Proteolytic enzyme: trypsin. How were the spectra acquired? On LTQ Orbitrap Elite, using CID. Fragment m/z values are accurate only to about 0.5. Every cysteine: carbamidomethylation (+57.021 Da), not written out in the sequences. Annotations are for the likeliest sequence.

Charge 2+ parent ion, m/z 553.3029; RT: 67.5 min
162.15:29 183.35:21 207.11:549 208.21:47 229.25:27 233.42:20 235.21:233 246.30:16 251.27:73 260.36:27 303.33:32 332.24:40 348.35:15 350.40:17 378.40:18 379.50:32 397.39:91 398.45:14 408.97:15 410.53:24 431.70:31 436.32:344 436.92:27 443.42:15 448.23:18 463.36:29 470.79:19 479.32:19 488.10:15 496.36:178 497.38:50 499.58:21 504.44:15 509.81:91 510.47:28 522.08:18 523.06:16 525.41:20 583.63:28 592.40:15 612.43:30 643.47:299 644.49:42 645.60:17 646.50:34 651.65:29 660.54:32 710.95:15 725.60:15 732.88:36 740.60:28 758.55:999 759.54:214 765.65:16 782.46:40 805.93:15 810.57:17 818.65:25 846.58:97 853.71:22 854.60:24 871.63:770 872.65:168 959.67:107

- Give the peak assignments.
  {"y2 +LK": 260.36, "y3 +H": 397.39, "y4 +V": 496.36, "y5 +F": 643.47, "y6 +D": 758.55, "y7 +I": 871.63, "y7^2": 436.32, "y8^2 +F": 509.81, "b2 +SF": 235.21, "b4 +ID": 463.36, "b7 +FVH": 846.58, "b8 +L": 959.67, "y6-H2O": 740.60, "y7-H2O": 853.71, "y7-NH3": 854.60, "a2": 207.11, "y3+i": 398.45, "y4+i": 497.38, "y5+i": 644.49, "y6+i": 759.54, "y7+i": 872.65}

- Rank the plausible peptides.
  * SFIDFVHLK, probability 99%

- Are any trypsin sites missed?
  No, none.

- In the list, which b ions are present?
  b2, b4, b7 and b8.

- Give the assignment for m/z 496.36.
  The peak at m/z 496.36 comes from y4, that is, the last 4 residues (VHLK), charge 1+.

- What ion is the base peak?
  Identity of m/z 758.55: y6 - the last 6 residues (DFVHLK), charge 1+.